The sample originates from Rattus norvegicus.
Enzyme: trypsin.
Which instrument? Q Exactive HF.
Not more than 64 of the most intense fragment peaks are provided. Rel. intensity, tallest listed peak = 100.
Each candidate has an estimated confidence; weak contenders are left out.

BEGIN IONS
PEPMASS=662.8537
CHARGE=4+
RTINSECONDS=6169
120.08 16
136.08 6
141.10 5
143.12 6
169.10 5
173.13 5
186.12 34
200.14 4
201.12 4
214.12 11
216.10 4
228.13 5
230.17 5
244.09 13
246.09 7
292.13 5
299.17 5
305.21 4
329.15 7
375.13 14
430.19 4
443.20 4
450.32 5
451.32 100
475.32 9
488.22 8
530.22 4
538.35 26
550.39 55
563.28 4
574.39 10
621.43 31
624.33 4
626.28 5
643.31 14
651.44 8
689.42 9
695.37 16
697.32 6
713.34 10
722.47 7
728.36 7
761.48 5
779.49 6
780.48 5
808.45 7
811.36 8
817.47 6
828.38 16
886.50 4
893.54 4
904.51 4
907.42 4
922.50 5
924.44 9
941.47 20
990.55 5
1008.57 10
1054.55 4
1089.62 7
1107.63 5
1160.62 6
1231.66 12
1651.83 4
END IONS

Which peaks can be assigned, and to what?
451.32 [y1 +K(+304.21)], 550.39 [y2 +V], 621.43 [y3 +A], 722.47 [y4 +T], 779.49 [y5 +G], 893.54 [y6 +N], 1008.57 [y7 +D], 1107.63 [y8 +V], 1160.62 [y19²⁺], 214.12 [b2 +NV], 329.15 [b3 +D], 530.22 [b5 +SN], 643.31 [b6 +L], 828.38 [b8 +AN], 941.47 [b9 +L], 1054.55 [b10 +I], 761.48 [y5-H2O], 990.55 [y7-H2O], 1089.62 [y8-H2O], 626.28 [b6-NH3], 697.32 [b7-NH3], 811.36 [b8-NH3], 924.44 [b9-NH3], 186.12 [a2], 200.14 [int(NL-CO)], 216.10 [int(NE-CO)], 228.13 [int(NL)], 244.09 [int(NE)], 246.09 [int(MN)], 299.17 [int(NLA)], 375.13 [int(MNE)], 430.19 [int(DSNL)], 488.22 [int(IMNE)], 305.21 [whole tag]

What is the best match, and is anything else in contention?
{"NVDSNLANLIMNEIVDNGTAVK(+304.21)": 0.99}

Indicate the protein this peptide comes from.
Spastin (Spast, B2RYN7), residues 284 to 305; the same sequence is also encoded elsewhere (other genes: 1).

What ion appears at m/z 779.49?
The m/z 779.49 peak is y5, meaning the last 5 residues (GTAVK), charge 1+.